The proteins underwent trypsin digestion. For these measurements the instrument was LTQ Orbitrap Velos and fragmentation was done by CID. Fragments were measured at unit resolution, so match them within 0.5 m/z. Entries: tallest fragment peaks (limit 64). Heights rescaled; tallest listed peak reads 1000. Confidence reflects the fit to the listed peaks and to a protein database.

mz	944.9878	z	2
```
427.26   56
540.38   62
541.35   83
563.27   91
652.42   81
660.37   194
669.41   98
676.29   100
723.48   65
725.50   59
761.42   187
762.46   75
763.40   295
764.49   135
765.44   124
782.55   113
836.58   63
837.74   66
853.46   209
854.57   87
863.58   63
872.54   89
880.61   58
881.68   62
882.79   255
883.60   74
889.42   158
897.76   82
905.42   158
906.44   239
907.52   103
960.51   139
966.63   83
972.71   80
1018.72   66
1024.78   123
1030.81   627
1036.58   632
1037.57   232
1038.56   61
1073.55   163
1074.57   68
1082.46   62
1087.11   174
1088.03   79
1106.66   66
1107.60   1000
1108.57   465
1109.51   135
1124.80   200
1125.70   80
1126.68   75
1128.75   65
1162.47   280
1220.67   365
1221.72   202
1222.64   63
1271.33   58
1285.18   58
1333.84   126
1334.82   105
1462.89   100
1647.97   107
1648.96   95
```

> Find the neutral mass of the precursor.
1887.961 Da. Working: subtract the proton mass 1.00728 from the m/z, then multiply by 2.

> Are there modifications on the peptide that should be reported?
Yes. Modification entry: carbamidomethylation on C10.

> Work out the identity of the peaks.
1107.60 -> y10+, 1036.58 -> y9+, 1108.57 -> y10+ isotope, 1220.67 -> y11+, 763.40 -> y7+, 906.44 -> y8-NH3+, 1037.57 -> y9+ isotope, 853.46 -> b8+, 1221.72 -> y11+ isotope, 905.42 -> y8-H2O+, 1333.84 -> y12+, 782.55 -> b7+, 1647.97 -> y15+, 1334.82 -> y12+ isotope, 907.52 -> y8-NH3+ isotope, 1462.89 -> y13+, 676.29 -> y6+, 669.41 -> b6+, 1648.96 -> y15+ isotope, 563.27 -> y5+, 854.57 -> b8+ isotope, 966.63 -> b9+, 652.42 -> b6-NH3+, 1126.68 -> b10+, 836.58 -> b8-NH3+, 427.26 -> b4+

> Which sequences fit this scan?
IQNAELIALC[+57.0215]SLDETAK
Estimated confidence: secure
Not ruled out: nothing close